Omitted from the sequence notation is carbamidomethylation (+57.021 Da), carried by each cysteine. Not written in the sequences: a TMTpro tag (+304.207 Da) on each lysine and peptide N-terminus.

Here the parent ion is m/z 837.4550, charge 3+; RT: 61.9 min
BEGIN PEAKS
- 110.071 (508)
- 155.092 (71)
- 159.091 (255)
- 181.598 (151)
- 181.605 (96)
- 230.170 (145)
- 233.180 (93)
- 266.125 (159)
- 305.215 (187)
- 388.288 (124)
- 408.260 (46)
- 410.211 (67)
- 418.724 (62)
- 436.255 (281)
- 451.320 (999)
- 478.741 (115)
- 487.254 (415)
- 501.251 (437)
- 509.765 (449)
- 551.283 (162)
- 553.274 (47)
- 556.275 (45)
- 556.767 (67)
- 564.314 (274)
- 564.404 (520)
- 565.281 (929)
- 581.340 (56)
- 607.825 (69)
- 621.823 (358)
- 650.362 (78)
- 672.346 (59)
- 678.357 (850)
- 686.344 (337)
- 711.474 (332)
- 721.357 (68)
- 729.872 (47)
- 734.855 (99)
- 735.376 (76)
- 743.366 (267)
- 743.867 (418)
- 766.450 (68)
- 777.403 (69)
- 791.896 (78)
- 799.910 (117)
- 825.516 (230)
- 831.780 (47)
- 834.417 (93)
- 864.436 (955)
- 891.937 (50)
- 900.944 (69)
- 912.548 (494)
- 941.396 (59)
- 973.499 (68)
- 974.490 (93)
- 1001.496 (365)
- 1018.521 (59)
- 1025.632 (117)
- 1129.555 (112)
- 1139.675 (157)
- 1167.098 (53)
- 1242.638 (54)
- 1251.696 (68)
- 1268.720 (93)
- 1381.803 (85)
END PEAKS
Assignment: MQNWHQLENLSNFIK
How sure: 99%
Modified residues: only the fixed ones
Calculated monoisotopic mass: 2509.3397 Da
Cleavages seen: 14 of 14
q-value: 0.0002
Protein match: Calponin-2 (Cnn2, Q08093)
Organism: Mus musculus
Termini: one end was not made by the enzyme
Order taken from the database: none
Marked peaks:
* 451.320 = y1 +K
* 564.404 = y2 +I
* 711.474 = y3 +F
* 825.516 = y4 +N
* 912.548 = y5 +S
* 1025.632 = y6 +L
* 1139.675 = y7 +N
* 1268.720 = y8 +E
* 1381.803 = y9 +L
* 436.255 = b1 +M
* 564.314 = b2 +Q
* 678.357 = b3 +N
* 864.436 = b4 +W
* 1001.496 = b5 +H
* 501.251 = b5(2+)
* 1129.555 = b6 +Q
* 565.281 = b6(2+)
* 1242.638 = b7 +L
* 621.823 = b7(2+)
* 686.344 = b8(2+) +E
* 743.366 = b9(2+) +N
* 799.910 = b10(2+) +L
* 1251.696 = y8-NH3
* 556.275 = b6-H2O(2+)
* 556.767 = b6-NH3(2+)
* 734.855 = b9-NH3(2+)
* 834.417 = b11-H2O(2+)
* 891.937 = b12-NH3(2+)
* 408.260 = a1
* 650.362 = a3
* 973.499 = a5
* 831.780 = parent-NH3(3+)
* 266.125 = int(HQ)
* 110.071 = immonium H
* 159.091 = immonium W
* 305.215 = cleaved tag
* 743.867 = b9(2+)+i

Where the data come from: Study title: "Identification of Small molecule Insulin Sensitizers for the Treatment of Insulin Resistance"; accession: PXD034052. The sample was sourced from Mus musculus. The sample: multiplex: pooled TMTpro-16plex channels of mixed experimental conditions. Proteolysis: trypsin. MS instrument: Orbitrap Eclipse | fragmentation: HCD.